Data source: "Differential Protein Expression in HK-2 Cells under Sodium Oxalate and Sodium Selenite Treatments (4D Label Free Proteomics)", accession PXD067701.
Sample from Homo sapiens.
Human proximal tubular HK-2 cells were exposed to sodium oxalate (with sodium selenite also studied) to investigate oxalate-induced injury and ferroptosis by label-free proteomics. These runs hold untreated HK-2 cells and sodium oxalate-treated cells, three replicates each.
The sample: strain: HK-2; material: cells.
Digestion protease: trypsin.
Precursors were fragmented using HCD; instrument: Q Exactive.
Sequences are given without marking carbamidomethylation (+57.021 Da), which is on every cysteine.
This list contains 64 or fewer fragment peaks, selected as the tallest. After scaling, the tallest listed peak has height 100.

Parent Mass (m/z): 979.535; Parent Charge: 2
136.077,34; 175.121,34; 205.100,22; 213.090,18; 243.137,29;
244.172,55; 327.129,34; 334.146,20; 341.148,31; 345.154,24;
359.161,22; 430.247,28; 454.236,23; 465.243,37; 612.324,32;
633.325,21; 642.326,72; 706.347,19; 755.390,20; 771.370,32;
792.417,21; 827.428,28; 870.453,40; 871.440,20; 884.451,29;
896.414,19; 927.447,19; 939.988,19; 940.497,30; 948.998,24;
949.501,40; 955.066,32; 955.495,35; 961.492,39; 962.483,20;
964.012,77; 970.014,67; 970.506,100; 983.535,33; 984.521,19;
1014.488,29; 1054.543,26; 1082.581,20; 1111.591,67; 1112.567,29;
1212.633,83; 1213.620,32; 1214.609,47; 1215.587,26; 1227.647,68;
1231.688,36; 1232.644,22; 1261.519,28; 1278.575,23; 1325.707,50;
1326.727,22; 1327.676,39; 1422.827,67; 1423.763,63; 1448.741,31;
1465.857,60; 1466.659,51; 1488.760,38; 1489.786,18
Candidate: LEVQYLTGGLIEPDTPGR
Match confidence: highly likely
Next best: none found
Calculated monoisotopic mass: 1957.0157 Da; Bonds covered: 12 of 17; Protein match: Plectin (PLEC, Q15149); Species: Homo sapiens; Observed mass: 1957.055 Da; Cleavage: one end was not made by the enzyme; Stretches of unproven order: L1-E2, V3-Q4, P13-D14, T15-G17
Fragment matches:
136.077,34 "imm Y"; 175.121,34 "y1"; 205.100,22 "unknown"; 213.090,18 "unknown"; 243.137,29 "b2";
244.172,55 "unknown"; 327.129,34 "unknown"; 334.146,20 "unknown"; 341.148,31 "unknown"; 345.154,24 "unknown";
359.161,22 "unknown"; 430.247,28 "y4"; 454.236,23 "unknown"; 465.243,37 "unknown"; 612.324,32 "unknown";
633.325,21 "b5"; 642.326,72 "y6"; 706.347,19 "unknown"; 755.390,20 "unknown"; 771.370,32 "y7";
792.417,21 "unknown"; 827.428,28 "unknown"; 870.453,40 "unknown"; 871.440,20 "unknown"; 884.451,29 "y8";
896.414,19 "unknown"; 927.447,19 "unknown"; 939.988,19 "unknown"; 940.497,30 "unknown"; 948.998,24 "unknown";
949.501,40 "unknown"; 955.066,32 "unknown"; 955.495,35 "unknown"; 961.492,39 "b9"; 962.483,20 "unknown";
964.012,77 "unknown"; 970.014,67 "unknown"; 970.506,100 "prec-18^2"; 983.535,33 "unknown"; 984.521,19 "unknown";
1014.488,29 "unknown"; 1054.543,26 "y10"; 1082.581,20 "unknown"; 1111.591,67 "y11"; 1112.567,29 "unknown";
1212.633,83 "y12"; 1213.620,32 "unknown"; 1214.609,47 "unknown"; 1215.587,26 "unknown"; 1227.647,68 "unknown";
1231.688,36 "unknown"; 1232.644,22 "unknown"; 1261.519,28 "unknown"; 1278.575,23 "unknown"; 1325.707,50 "y13";
1326.727,22 "unknown"; 1327.676,39 "unknown"; 1422.827,67 "unknown"; 1423.763,63 "unknown"; 1448.741,31 "unknown";
1465.857,60 "unknown"; 1466.659,51 "unknown"; 1488.760,38 "y14"; 1489.786,18 "unknown"